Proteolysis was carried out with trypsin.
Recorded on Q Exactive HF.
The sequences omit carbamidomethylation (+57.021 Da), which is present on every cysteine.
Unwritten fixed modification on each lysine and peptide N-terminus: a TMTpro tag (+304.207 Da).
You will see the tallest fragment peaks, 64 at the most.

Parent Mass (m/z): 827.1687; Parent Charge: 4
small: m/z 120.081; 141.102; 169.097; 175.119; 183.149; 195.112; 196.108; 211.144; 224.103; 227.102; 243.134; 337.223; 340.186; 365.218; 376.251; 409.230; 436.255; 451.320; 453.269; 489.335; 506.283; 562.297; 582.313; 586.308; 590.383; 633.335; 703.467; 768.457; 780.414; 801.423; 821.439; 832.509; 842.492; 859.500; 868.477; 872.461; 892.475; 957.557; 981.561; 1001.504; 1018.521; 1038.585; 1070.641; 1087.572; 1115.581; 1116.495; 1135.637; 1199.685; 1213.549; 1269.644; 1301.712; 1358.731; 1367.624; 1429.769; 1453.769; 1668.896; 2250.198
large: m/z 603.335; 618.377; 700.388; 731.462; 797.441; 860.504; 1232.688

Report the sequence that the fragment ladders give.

For the precursor at m/z 827.1687 in charge state 4+, the neutral mass is 3304.646 Da.

Reading the y ions from the C-terminus, with water plus a proton (19.018) as the start:
y1 175.119: +156.101 = R
y3 409.230: +234.111 = possibly A + Y, or F + S, or H + P (order not shown)
y4 506.283: +97.053 = P
y5 603.335: +97.052 = P
y6 700.388: +97.053 = P
y7 797.441: +97.053 = P
y8 868.477: +71.036 = A
y9 981.561: +113.084 = L/I
y10 1038.585: +57.024 = G
y11 1135.637: +97.052 = P
y12 1232.688: +97.051 = P
Step from the last y ion to MH+: 2072.96 = residues not identified by this step

b ladder, starting at 1.007 for a proton, read from the N-terminus:
b1 376.251: +375.244 = A with the terminal +304.21
b2 489.335: +113.084 = L/I
b3 618.377: +129.042 = E
b4 731.462: +113.085 = L/I
b5 860.504: +129.042 = E
b6 957.557: +97.053 = P
b7 1070.641: +113.084 = L/I
b8 1199.685: +129.044 = E

b 1199.685 plus y 1232.688 differs from the neutral mass plus two protons by 874.29 = residues not identified by this step

Sequence with mass gaps: ALELEPLE[gap 874.29]PPGLAPPPP[gap 234.111]R. Leu and Ile weigh the same, so both are written L.

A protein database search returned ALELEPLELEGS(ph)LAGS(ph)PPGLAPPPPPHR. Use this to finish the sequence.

Gap 874.29 -> LEGS(ph)LAGS(ph) (874.287)
Gap 234.111 -> PH (234.112)
The whole peptide comes to 3304.647 Da, against 3304.646 measured.

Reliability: 99%
Labelled peaks:
175.119,y1
409.230,y3
506.283,y4
603.335,y5
700.388,y6
797.441,y7
868.477,y8
981.561,y9
1038.585,y10
1135.637,y11
1232.688,y12
376.251,b1
489.335,b2
618.377,b3
731.462,b4
860.504,b5
957.557,b6
1070.641,b7
1199.685,b8
586.308,y5-NH3
780.414,y7-NH3
1301.712,y13-H3PO4
1358.731,y14-H3PO4
1429.769,y15-H3PO4
842.492,b5-H2O
590.383,a3
703.467,a4
832.509,a5
141.102,int. AP-CO
169.097,int. AP
183.149,int. PL-CO
195.112,int. PP
211.144,int. PL
227.102,int. EP
243.134,int. LE
340.186,int. LEP
365.218,int. PPGL
436.255,int. PPGLA
453.269,int. LEPL
582.313,int. PLELE